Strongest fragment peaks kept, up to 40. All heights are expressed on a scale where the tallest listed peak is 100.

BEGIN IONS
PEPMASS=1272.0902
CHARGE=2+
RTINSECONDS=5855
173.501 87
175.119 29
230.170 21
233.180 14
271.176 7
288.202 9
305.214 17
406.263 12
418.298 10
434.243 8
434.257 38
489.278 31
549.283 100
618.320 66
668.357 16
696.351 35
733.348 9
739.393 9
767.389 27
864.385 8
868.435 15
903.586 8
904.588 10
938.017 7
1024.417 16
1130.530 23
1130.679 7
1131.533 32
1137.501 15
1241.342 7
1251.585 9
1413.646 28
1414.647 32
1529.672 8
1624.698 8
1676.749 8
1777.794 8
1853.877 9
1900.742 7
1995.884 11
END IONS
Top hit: [+304.2071]-EDFATFDYILC[+57.0215]MDESNLR
Confidence in the match: 99%
Formula: C105[13C]7H168N24[15N]2O37S2; Precursor error: -0.9 ppm; Bond coverage: 14 of 17; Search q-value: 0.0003; Observed mass: 2542.166 Da
Fragment annotation:
175.119 → y1
288.202 → y2
489.278 → y4
618.320 → y5
733.348 → y6
864.385 → y7
1024.417 → y8
1137.501 → y9
1413.646 → y11
434.257 → b1
549.283 → b2
696.351 → b3
767.389 → b4
868.435 → b5
1130.530 → b7
271.176 → y2-NH3
406.263 → a1
668.357 → a3
739.393 → a4
305.214 → tag ion
1414.647 → y11 iso1

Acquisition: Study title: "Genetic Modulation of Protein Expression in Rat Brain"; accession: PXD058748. The sample derives from Rattus norvegicus. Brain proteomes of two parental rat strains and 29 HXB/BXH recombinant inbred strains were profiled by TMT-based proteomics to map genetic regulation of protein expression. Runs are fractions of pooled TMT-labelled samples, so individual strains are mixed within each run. Sample conditions: material: whole brain. Digestion protease: trypsin. Which instrument and fragmentation? Orbitrap Fusion and HCD.